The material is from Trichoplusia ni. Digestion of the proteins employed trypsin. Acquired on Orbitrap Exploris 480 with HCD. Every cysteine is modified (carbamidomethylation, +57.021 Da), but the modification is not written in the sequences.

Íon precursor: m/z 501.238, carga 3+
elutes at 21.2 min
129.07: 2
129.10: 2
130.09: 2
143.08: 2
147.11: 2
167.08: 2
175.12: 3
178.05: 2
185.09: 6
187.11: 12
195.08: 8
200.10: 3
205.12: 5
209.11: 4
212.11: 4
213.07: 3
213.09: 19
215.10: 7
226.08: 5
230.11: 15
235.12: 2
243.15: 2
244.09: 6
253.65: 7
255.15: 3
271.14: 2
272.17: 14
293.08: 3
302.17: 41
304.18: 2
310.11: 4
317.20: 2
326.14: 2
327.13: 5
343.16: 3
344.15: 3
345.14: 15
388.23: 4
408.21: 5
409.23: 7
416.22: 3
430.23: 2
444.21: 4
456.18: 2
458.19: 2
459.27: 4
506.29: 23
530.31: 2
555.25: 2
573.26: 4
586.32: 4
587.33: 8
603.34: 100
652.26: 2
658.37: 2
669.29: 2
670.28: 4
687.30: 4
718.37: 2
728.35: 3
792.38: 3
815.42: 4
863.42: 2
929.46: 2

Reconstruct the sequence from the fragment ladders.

With m/z 501.238 and charge 3+, the precursor has a neutral mass of 1500.692 Da.

y series (read from the C-terminus; start 19.018, water plus a proton):
y1 175.12: +156.10 = R
y2 272.17: +97.05 = P
y3 409.23: +137.06 = H
y4 506.29: +97.06 = P
y5 603.34: +97.05 = P
y6 718.37: +115.03 = D
y7 815.42: +97.05 = P
y8 929.46: +114.04 = N
The gap from the last y ion to the whole peptide (MH+) is 572.24, which corresponds to an unassigned stretch

Starting from a proton (1.007), the b series reads from the N-terminus:
b2 230.11: +229.10 = a gap that may be Q + T (this step gives no order)
b3 345.14: +115.03 = D
b4 444.21: +99.07 = V
b5 573.26: +129.05 = E
b6 687.30: +114.04 = N

Reading, N- to C-terminus: [229.10 Da]DVENPDPPHPR (unresolved stretches are given as masses).

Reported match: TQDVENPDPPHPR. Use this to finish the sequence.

Gap 229.10 -> TQ (229.106)
The whole peptide comes to 1500.696 Da, against 1500.692 measured.

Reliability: confident, 99%
Peaks accounted for: y5 = 603.34 | y5^2 = 302.17 | y4 = 506.29 | b2-NH3 = 213.09 | b2 = 230.11 | b3 = 345.14 | y2 = 272.17 | internal DV-CO = 187.11 | y4^2 = 253.65 | internal DV = 215.10 | y3 = 409.23 | internal QD = 244.09 | y3^2 = 205.12 | b3-H2O = 327.13 | y7^2 = 408.21 | b4 = 444.21 | b5 = 573.26 | y7 = 815.42 | b6-NH3 = 670.28 | b6 = 687.30 | y5-NH3 = 586.32 | b2-H2O = 212.11 | a4 = 416.22 | y1 = 175.12 | y2-NH3 = 255.15 | internal DVE = 344.15 | internal QDV = 343.16 | y8 = 929.46 | b5-H2O = 555.25 | b6-H2O = 669.29 | internal PH = 235.12 | internal DVEN = 458.19 | internal ENPD = 456.18 | internal DVE-H2O = 326.14 | y6 = 718.37